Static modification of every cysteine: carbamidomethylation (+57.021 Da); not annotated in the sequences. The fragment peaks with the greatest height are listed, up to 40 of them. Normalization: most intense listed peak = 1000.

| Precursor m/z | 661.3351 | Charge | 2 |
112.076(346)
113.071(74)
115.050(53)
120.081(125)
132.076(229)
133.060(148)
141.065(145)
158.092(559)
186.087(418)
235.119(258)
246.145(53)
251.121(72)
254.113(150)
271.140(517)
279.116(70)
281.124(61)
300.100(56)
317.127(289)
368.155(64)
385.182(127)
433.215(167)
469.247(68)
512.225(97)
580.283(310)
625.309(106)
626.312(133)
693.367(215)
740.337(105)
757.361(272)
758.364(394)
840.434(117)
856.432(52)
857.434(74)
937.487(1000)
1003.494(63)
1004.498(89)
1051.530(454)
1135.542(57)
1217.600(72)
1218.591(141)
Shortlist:
- NK[Formyl]NPFLFGSNR | 85%
Mods: formylation on K2
Calculated mass: 1320.6575 Da
Bond coverage: 6 of 10
Residues whose order the peaks leave open: N1-K2, G8-R11
Peak annotations:
433.22  y4+
580.28  y5+
693.37  y6+
840.43  y7+
937.49  y8+
469.25  y8++
1051.53  y9+
271.14  b2+
385.18  b3+
158.09  y1-NH3+
254.11  b2-NH3+
368.16  b3-NH3+
120.08  immonium F

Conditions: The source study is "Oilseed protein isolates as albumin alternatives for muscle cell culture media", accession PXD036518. The sample: organism: Glycine max; material: soybean protein isolate; extract: alkaline extraction, acid precipitation, soluble at pH 7.2, ultrafiltration 3 kDa. Proteins were cut into peptides with trypsin. Setup: Orbitrap Exploris 480, HCD.